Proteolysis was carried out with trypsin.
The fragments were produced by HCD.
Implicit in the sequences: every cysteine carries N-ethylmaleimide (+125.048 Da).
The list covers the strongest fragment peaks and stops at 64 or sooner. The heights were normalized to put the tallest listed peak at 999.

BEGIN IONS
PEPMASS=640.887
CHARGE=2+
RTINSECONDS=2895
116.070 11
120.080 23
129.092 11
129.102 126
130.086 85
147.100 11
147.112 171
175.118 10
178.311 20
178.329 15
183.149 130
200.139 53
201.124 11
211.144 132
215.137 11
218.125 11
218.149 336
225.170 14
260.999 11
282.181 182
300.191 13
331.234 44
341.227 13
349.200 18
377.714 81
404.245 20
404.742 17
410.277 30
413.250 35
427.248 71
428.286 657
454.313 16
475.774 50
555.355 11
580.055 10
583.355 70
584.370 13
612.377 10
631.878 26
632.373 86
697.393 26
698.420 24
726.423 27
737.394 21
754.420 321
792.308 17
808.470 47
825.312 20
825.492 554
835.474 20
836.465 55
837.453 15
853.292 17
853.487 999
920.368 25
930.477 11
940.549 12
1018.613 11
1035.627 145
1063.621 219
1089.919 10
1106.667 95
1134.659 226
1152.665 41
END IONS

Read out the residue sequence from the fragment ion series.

From precursor m/z 640.887 and charge 2+, the neutral mass comes to 1279.759 Da.

y ladder as read from the C-terminus, with water plus a proton (19.018) as the base:
y1 147.112: +128.094 = K
y2 218.149: +71.037 = A
y3 331.234: +113.085 = L/I
y4 428.286: +97.052 = P
y? 584.370: +156.084 = a gap that could be R, or G + V
y? 698.420: +114.050 = N
y? 940.549: +242.129 = a gap that could be E + L/I, or K + N
Final y -> MH+: 340.22 = a gap, not read here

b ions, from the N-terminus, starting at a proton (1.007):
b? 341.227: +340.220 = a gap, not read here
b? 454.313: +113.086 = L/I
b? 583.355: +129.042 = E
b? 697.393: +114.038 = N
b? 754.420: +57.027 = G
b? 853.487: +99.067 = V
b? 1063.621: +210.134 = a gap that could be L/I + P
b? 1134.659: +71.038 = A
End of the b ladder to MH+ - H2O: 128.10 = K

What the steps support is <340.220>LENGVPLAK; they leave the rest open. L stands for leucine or isoleucine, which have the same mass.

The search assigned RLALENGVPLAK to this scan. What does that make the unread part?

The gap of 340.220 is RLA, calculated 340.222.
The whole peptide comes to 1279.761 Da, against 1279.759 measured.

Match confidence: very high, 99%
Annotated peaks: 147.112 = y1 | 218.149 = y2 | 331.234 = y3 | 428.286 = y4 | 584.370 = y6 | 698.420 = y7 | 940.549 = y9 | 341.227 = b3 | 454.313 = b4 | 583.355 = b5 | 697.393 = b6 | 349.200 = b6++ | 754.420 = b7 | 377.714 = b7++ | 853.487 = b8 | 427.248 = b8++ | 475.774 = b9++ | 1063.621 = b10 | 1134.659 = b11 | 129.102 = y1-H2O | 130.086 = y1-NH3 | 200.139 = y2-H2O | 201.124 = y2-NH3 | 410.277 = y4-H2O | 1106.667 = y11-H2O | 737.394 = b7-NH3 | 835.474 = b8-H2O | 836.465 = b8-NH3 | 726.423 = a7 | 825.492 = a8 | 1035.627 = a10 | 631.878 = prec-H2O++ | 632.373 = prec-NH3++ | 183.149 = internal PL-CO | 211.144 = internal PL | 282.181 = internal PLA